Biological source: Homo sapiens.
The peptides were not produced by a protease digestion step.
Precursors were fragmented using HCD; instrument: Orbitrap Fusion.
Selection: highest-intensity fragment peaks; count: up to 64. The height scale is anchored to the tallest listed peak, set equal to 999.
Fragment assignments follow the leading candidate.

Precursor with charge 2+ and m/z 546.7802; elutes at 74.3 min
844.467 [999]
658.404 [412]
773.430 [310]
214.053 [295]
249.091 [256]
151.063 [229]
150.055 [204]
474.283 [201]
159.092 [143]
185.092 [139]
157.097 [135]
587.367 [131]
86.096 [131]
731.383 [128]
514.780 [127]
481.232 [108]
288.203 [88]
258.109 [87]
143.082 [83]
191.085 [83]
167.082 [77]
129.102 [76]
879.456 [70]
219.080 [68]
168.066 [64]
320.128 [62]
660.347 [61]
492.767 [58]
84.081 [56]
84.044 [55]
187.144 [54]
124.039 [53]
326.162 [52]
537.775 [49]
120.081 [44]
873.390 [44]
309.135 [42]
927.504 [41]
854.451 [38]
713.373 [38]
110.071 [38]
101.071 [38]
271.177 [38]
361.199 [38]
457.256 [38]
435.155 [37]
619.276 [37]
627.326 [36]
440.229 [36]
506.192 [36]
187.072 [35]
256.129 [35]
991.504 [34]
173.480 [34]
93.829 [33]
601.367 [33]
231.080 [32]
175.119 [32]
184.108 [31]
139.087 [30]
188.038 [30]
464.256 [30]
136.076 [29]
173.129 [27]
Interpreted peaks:
288.20,y2
474.28,y3
587.37,y4
658.40,y5
773.43,y6
844.47,y7
991.50,y8
249.09,b2
320.13,b3
435.16,b4
506.19,b5
619.28,b6
481.23,b8^2+
271.18,y2-17
457.26,y3-17
927.50,y8-64
185.09,b2-64
231.08,b2-18
256.13,b3-64
514.78,precursor-64^2+
537.78,precursor-18^2+
187.07,int AD
191.09,int M[Oxidation]A-28
219.08,int M[Oxidation]A
258.11,int ADA
86.10,Imm-L/I
159.09,Imm-W
Possible peptides:
1) TM[Oxidation]ADALWRL (0.99)
Modified residues: oxidation on M2 | Mass error: +2.3 ppm | Intensity explained: 61% | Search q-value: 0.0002 | Source protein: Protein polybromo-1 (PBRM1, Q86U86) | Precursor neutral mass: 1091.546 Da | Residues the ladder does not order: none